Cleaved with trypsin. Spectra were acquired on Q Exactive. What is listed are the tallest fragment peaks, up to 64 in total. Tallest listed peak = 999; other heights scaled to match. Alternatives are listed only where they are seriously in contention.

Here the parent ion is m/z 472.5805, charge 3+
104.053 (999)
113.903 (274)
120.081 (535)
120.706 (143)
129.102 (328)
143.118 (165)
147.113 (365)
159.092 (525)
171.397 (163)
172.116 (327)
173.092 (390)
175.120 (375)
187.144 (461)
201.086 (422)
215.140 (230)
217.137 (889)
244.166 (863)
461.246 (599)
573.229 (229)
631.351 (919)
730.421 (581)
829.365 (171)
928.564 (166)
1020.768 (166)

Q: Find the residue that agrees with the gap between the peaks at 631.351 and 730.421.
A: Difference 99.070, in line with valine (V) (residue mass 99.068).

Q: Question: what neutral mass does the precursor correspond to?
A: Take the m/z, subtract 1.00728, multiply what remains by 3, and you get 1414.720 Da.

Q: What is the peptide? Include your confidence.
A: AEADWIVGINATR
Confidence: 0.99

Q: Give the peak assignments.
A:
y1: 175.12
y4: 461.25
y6: 631.35
y7: 730.42
b2: 201.09
b5: 573.23
a2: 173.09
Imm-W: 159.09

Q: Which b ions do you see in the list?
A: b2 and b5.

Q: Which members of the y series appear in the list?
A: y1, y4, y6 and y7.